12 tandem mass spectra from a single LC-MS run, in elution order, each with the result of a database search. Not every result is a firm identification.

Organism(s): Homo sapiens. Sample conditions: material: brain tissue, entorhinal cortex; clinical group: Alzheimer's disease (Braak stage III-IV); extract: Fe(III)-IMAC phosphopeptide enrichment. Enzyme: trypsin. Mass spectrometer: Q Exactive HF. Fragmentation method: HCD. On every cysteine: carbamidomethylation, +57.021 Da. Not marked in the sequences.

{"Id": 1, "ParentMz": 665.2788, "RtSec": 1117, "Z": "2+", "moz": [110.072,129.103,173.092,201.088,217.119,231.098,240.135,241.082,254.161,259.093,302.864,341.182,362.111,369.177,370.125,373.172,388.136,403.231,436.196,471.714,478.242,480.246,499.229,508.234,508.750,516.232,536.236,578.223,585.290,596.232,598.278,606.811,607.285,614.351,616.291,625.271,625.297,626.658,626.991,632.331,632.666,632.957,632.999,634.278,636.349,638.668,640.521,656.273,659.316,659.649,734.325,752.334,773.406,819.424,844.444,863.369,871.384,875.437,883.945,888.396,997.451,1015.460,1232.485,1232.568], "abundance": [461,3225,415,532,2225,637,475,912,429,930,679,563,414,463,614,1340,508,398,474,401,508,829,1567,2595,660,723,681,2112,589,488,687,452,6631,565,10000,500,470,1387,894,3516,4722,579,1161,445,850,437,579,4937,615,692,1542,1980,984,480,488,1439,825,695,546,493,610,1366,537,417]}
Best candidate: no reliable match

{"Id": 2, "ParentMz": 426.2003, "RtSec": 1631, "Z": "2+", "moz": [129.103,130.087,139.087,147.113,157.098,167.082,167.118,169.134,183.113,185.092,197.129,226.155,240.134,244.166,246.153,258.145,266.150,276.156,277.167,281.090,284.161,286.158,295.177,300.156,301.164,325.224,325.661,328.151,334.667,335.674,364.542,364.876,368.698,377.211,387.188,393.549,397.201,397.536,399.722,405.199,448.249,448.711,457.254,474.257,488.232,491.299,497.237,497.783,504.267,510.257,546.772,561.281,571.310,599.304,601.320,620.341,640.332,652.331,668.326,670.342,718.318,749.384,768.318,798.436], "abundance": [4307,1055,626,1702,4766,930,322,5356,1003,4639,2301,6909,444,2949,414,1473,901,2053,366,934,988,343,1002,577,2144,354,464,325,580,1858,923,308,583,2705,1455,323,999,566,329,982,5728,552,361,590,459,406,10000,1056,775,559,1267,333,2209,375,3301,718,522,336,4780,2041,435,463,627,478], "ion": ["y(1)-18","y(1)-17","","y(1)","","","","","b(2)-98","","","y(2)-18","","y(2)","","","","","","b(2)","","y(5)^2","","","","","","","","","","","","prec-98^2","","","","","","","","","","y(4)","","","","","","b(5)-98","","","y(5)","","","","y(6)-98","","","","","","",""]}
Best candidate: LS(+79.97)PTEPK
Confidence in the match: tentative
Next best: LS(+79.97)TPEPK, speculative

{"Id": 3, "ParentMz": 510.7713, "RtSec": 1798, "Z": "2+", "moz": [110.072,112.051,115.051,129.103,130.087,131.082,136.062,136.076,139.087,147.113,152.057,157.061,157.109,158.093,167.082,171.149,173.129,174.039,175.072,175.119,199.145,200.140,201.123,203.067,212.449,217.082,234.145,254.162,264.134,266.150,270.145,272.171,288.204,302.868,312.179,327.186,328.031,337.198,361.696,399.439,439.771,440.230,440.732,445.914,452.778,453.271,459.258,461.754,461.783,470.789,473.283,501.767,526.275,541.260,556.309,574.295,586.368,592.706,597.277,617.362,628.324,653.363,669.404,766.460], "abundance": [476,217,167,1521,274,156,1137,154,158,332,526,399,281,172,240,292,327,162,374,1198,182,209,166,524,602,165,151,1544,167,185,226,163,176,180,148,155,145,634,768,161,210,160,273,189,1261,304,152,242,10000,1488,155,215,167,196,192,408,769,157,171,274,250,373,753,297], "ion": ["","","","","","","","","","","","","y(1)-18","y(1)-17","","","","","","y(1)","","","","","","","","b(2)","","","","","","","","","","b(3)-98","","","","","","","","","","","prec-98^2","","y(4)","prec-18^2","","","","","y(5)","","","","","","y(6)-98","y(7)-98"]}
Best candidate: RPT(+79.97)LQAVR
Confidence in the match: fair

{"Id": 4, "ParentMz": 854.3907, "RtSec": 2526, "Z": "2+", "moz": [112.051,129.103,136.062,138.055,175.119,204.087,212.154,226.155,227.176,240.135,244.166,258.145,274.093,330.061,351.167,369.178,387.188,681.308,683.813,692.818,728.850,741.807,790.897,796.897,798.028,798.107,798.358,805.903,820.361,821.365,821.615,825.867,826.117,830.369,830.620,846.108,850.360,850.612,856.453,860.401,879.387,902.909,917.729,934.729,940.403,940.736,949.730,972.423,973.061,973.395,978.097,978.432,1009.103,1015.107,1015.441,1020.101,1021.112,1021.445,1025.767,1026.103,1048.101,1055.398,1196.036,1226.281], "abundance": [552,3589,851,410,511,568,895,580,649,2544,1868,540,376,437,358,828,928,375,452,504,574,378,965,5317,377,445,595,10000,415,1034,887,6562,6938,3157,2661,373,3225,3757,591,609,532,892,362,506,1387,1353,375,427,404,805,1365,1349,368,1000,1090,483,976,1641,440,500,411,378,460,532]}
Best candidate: no confident match

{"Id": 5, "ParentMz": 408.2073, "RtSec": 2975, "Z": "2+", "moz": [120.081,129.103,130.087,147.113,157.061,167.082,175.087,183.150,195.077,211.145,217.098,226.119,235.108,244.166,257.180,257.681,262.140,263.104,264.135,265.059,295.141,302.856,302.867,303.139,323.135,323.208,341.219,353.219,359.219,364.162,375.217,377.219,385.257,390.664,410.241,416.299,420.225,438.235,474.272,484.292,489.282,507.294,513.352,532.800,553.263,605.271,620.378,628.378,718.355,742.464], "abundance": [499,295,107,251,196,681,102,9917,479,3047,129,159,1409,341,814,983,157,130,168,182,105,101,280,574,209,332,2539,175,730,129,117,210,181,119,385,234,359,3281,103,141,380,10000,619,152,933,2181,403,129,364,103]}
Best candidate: no peptide assigned

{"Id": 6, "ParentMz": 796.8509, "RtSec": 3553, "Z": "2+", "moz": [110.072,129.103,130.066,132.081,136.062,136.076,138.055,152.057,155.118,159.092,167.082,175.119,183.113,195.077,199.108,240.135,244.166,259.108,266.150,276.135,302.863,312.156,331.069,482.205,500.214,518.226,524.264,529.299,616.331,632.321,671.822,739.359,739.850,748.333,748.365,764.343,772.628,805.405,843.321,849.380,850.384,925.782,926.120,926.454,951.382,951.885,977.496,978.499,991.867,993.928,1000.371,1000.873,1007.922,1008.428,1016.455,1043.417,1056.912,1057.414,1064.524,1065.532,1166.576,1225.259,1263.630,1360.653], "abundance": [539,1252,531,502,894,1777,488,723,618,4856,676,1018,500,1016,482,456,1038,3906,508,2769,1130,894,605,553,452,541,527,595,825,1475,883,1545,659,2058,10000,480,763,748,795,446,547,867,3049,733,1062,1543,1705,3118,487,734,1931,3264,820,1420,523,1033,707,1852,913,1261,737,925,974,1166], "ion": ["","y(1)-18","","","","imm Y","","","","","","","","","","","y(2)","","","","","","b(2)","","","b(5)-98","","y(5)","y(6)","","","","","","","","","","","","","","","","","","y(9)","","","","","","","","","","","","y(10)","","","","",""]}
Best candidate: YS(+79.97)PTSPTYSPTSPK
Confidence in the match: fair

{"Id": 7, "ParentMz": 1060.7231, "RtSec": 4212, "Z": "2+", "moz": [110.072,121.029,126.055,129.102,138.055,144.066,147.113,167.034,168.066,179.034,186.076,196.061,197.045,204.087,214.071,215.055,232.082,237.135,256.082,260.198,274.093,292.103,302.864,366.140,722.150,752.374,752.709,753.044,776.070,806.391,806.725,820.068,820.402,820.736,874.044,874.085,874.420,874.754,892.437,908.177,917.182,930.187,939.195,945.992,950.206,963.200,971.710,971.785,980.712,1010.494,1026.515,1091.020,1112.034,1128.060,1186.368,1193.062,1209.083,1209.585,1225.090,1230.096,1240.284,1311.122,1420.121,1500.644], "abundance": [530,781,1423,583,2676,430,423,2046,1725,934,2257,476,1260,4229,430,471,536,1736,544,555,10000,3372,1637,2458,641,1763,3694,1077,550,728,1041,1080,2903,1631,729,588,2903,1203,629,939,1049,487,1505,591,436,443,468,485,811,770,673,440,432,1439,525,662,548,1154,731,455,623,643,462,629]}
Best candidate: no reliable match

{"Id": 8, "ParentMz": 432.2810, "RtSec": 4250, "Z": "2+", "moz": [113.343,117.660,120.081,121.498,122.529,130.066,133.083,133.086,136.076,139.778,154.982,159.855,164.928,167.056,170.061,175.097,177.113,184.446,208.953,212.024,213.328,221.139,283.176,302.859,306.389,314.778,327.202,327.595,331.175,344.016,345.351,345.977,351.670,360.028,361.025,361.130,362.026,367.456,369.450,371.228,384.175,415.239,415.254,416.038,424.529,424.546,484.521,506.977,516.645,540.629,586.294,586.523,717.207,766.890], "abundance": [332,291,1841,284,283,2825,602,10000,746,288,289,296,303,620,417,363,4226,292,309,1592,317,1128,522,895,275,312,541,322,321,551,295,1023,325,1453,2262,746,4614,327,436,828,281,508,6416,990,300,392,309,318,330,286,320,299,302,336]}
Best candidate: no reliable match

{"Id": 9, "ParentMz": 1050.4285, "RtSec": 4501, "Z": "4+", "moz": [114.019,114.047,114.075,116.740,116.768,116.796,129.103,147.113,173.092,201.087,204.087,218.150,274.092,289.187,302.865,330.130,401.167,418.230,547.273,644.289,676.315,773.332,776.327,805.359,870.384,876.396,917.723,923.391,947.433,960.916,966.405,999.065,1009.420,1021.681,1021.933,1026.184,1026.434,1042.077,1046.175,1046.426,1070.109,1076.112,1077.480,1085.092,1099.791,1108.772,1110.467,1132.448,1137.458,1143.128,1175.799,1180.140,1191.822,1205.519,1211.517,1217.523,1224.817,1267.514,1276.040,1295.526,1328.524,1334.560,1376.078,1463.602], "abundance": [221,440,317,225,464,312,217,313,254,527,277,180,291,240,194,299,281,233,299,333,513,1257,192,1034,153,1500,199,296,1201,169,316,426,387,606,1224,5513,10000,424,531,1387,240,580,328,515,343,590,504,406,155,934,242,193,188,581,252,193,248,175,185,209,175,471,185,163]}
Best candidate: unidentified

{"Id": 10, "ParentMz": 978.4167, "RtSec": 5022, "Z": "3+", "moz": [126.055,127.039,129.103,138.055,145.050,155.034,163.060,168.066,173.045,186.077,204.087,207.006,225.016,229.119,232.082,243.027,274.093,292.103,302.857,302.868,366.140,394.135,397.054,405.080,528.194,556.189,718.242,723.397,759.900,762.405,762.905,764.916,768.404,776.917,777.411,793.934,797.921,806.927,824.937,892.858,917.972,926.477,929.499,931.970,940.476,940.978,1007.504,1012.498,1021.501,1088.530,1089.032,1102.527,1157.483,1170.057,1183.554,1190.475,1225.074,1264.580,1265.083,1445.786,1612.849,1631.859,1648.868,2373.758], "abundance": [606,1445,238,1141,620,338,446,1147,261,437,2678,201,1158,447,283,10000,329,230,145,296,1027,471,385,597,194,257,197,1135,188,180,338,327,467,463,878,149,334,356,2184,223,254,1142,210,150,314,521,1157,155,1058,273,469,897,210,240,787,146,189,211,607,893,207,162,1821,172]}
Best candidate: unidentified

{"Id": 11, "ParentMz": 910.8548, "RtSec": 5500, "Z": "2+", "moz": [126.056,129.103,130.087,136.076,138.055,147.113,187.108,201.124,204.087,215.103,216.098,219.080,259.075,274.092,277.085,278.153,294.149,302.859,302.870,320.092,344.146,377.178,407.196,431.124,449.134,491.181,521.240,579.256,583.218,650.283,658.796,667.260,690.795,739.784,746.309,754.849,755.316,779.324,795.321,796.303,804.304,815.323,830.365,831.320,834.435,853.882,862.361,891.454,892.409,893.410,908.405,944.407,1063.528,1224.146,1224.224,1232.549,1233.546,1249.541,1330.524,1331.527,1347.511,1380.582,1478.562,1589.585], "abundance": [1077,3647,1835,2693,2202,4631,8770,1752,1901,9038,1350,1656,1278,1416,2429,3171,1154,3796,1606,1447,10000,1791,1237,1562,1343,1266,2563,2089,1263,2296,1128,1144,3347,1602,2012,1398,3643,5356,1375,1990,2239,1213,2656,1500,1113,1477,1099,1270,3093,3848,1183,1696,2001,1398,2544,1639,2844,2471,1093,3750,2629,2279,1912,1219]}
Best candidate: not identified

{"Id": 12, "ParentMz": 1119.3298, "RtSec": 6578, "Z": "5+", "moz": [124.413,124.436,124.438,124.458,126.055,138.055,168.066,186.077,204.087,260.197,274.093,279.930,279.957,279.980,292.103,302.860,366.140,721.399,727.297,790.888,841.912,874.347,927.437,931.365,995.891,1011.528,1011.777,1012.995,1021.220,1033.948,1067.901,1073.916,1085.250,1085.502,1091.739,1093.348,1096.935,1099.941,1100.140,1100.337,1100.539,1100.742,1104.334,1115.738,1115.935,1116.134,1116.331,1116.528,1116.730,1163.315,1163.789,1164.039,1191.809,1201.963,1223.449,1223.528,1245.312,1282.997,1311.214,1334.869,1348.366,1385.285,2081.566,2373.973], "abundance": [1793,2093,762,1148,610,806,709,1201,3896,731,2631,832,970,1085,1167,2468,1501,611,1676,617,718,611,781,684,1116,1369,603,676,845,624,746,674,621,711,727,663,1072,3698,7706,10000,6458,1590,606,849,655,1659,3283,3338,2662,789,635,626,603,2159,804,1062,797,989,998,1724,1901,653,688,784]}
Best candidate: not identified